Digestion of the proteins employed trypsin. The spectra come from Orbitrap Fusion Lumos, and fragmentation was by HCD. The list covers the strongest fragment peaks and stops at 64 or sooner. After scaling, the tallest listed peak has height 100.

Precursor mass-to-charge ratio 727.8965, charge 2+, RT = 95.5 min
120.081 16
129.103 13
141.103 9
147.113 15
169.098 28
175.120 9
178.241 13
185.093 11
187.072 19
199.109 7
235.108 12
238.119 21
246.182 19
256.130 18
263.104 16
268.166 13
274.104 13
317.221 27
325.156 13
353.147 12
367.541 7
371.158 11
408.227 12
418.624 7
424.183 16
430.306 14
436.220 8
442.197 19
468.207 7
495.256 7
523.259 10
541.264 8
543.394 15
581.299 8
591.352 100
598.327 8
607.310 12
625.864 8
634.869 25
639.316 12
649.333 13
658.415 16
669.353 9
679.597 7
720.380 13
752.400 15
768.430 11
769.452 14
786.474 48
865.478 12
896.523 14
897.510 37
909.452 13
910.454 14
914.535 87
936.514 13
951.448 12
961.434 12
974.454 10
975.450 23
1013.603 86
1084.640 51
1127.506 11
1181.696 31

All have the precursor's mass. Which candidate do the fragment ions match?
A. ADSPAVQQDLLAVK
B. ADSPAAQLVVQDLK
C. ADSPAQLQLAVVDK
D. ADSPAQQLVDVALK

Answer A: ADSPAVQQDLLAVK.

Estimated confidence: confident
Labelled peaks:
591.352 y11^2+
914.535 y8
1013.603 y9
1084.640 y10
786.474 y7
897.510 y8-NH3
1181.696 y11
169.098 internal PA
317.221 y3
634.869 y12^2+
238.119 internal SPA-H2O
187.072 b2
442.197 b5
246.182 y2
256.130 internal SPA
658.415 y6
424.183 b5-H2O
543.394 y5
147.113 y1
896.523 y8-H2O
769.452 y7-NH3
430.306 y4
268.166 internal PAV
129.103 y1-H2O
274.104 b3
639.316 internal PAVQQD
353.147 b4-H2O
185.093 internal SP
371.158 b4
523.259 b6-H2O
141.103 internal PA-CO
541.264 b6
625.864 y12-H2O^2+